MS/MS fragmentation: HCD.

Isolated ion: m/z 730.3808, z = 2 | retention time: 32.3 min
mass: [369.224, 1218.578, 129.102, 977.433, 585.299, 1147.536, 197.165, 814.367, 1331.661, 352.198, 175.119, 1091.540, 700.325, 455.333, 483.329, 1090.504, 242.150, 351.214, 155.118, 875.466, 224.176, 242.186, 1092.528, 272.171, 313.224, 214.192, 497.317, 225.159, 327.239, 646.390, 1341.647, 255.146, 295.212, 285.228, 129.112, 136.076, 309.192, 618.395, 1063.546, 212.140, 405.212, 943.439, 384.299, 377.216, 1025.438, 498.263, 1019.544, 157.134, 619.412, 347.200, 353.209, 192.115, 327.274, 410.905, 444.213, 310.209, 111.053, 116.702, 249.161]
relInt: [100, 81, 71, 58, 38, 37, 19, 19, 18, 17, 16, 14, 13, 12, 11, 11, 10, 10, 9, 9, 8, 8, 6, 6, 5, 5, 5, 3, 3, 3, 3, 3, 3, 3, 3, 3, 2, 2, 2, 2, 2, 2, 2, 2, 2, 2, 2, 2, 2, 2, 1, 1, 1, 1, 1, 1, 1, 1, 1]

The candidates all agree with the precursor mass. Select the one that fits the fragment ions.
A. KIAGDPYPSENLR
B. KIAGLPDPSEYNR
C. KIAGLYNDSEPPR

The answer is KIAGLYNDSEPPR, option C.

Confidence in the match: high, 99%
Peak assignments: 175.119 y1 | 272.171 y2 | 369.224 y3 | 498.263 y4 | 585.299 y5 | 700.325 y6 | 814.367 y7 | 977.433 y8 | 1090.504 y9 | 1147.536 y10 | 1218.578 y11 | 1331.661 y12 | 242.186 b2 | 313.224 b3 | 483.329 b5 | 646.390 b6 | 875.466 b8 | 1091.540 b10 | 255.146 y2-NH3 | 351.214 y3-H2O | 352.198 y3-NH3 | 224.176 b2-H2O | 225.159 b2-NH3 | 295.212 b3-H2O | 214.192 a2 | 285.228 a3 | 455.333 a5 | 618.395 a6 | 1063.546 a10 | 242.150 internal-IAG | 405.212 internal-AGLY | 129.112 imm R | 136.076 imm Y